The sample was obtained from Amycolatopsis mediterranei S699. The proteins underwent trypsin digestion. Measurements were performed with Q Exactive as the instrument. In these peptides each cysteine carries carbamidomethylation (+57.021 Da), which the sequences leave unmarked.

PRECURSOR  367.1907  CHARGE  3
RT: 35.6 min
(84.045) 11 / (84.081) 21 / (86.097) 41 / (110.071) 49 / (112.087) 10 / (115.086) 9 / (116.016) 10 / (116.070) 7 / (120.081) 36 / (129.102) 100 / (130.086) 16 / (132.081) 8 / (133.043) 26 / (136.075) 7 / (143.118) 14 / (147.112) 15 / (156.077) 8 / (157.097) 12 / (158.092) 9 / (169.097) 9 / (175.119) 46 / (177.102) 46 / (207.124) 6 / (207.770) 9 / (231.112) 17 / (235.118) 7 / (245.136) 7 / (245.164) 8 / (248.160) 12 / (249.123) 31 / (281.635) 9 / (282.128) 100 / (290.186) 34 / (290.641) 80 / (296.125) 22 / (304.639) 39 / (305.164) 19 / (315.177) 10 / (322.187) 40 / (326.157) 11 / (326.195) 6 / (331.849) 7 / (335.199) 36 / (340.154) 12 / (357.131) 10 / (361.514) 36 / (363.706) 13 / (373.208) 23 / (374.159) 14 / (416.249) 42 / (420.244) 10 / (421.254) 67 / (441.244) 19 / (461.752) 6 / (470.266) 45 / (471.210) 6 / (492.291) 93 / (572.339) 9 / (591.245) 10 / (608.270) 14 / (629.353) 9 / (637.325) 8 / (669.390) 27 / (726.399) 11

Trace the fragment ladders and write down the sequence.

Precursor m/z 367.1907, charge 3+, neutral mass 1098.550 Da.

y ions: C-terminus first, starting mass water plus a proton (19.018):
y1 175.119: +156.101 = R
y2 322.187: +147.068 = F
y3 421.254: +99.067 = V
y4 492.291: +71.037 = A
y5 629.353: +137.062 = H
y6 726.399: +97.046 = P
MH+ minus the last y ion: 373.16 = a gap, not read here

b series | from N-terminus | start H+ (1.007):
b(n) 374.159: +373.152 = a gap, not read here
b(n) 471.210: +97.051 = P
b(n) 608.270: +137.060 = H

From these steps alone: {373.152}PHAVFR.

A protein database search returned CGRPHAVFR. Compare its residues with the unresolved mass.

Gap 373.152 -> C(cam)GR (373.153)
Calculated mass 1098.551 Da; observed 1098.550 Da.

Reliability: high, 99%
Interpreted peaks: 492.291 [y(4)], 421.254 [y(3)], 110.071 [imm H], 175.119 [y(1)], 470.266 [y(8)^2], 322.187 [y(2)], 304.639 [b(5)^2], 120.081 [imm F], 361.514 [precursor-NH3^3], 133.043 [a(1)], 296.125 [b(5)-NH3^2], 374.159 [b(3)], 608.270 [b(5)], 363.706 [y(6)^2], 340.154 [b(6)^2], 726.399 [y(6)], 591.245 [b(5)-NH3], 315.177 [y(5)^2], 357.131 [b(3)-NH3], 112.087 [imm R-NH3], 629.353 [y(5)], 158.092 [y(1)-NH3], 235.118 [int. PH], 207.124 [int. PH-CO], 471.210 [b(4)], 461.752 [y(8)-NH3^2]